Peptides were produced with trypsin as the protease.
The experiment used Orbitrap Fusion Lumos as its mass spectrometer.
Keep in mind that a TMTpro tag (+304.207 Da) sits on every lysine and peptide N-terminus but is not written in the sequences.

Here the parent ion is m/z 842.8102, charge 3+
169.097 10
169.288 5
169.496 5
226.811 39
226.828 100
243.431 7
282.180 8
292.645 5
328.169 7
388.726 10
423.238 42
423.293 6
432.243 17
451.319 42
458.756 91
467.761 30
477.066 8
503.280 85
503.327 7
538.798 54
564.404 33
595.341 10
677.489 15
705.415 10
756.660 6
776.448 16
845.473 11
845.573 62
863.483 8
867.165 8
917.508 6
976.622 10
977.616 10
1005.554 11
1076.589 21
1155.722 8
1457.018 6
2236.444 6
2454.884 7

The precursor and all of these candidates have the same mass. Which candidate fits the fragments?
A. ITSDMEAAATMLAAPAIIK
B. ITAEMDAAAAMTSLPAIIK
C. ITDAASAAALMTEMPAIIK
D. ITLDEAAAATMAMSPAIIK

ITDAASAAALMTEMPAIIK (C). Match counts for b and y ions: 5 for A, 5 for B, 11 for C and 5 for D.

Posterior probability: 0.99
Peak assignments: 282.180 int PAI, 423.293 y5++, 451.319 y1, 564.404 y2, 595.341 y8-NH3++, 677.489 y3, 705.415 b4, 776.448 b5, 845.473 b6-H2O, 845.573 y5, 863.483 b6, 976.622 y6, 1005.554 b8, 1076.589 b9